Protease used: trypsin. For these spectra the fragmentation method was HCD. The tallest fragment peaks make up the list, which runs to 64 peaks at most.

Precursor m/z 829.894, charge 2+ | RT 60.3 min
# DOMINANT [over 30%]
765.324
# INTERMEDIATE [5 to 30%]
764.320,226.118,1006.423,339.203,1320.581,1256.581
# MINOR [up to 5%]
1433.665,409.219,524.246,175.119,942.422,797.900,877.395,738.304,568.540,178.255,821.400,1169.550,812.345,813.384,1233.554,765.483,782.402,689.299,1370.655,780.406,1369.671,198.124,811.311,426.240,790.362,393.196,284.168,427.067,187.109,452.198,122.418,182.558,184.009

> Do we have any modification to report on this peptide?
Yes, it carries oxidation on M14.

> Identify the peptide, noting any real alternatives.
PQISNIESTGSGGM[Oxidation]HK
Confidence: 99%

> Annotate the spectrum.
b(2) (226.118); y(10) (1006.423); b(3) (339.203); y(13) (1320.581); y(13)-CH4SO (1256.581); y(14) (1433.665); y(10)-CH4SO (942.422); y(9) (877.395); y(12)-CH4SO (1169.550); y(9)-CH4SO (813.384); y(12) (1233.554); b(7) (782.402); y(7) (689.299); y(14)-CH4SO (1369.671); a(2) (198.124); b(4) (426.240); y(8) (790.362); y(2) (284.168)

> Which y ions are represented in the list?
y2, y7, y8, y9, y10, y12, y13 and y14.